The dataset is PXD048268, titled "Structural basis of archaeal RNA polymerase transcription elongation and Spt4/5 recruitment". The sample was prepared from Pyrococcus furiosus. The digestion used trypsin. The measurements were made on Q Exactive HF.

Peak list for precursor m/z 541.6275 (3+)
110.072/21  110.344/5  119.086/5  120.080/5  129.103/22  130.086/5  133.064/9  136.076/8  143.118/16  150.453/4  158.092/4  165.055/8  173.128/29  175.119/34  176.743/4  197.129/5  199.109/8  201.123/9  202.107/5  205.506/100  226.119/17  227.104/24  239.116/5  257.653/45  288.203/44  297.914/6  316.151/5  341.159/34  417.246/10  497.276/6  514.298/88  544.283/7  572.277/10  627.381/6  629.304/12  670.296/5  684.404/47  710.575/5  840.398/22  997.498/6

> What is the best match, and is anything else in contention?
1. GLTHYGPNVGLPELR (prob. 0.99)

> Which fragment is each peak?
m/z 175.119: y1
m/z 288.203: y2
m/z 417.246: y3
m/z 514.298: y4
m/z 257.653: y4++
m/z 627.381: y5
m/z 684.404: y6
m/z 572.277: b5
m/z 629.304: b6
m/z 840.398: b8
m/z 158.092: y1-NH3
m/z 497.276: y4-NH3
m/z 143.118: a2
m/z 199.109: int PE-CO
m/z 227.104: int PE
m/z 239.116: int TH
m/z 110.072: imm(H)
m/z 136.076: imm(Y)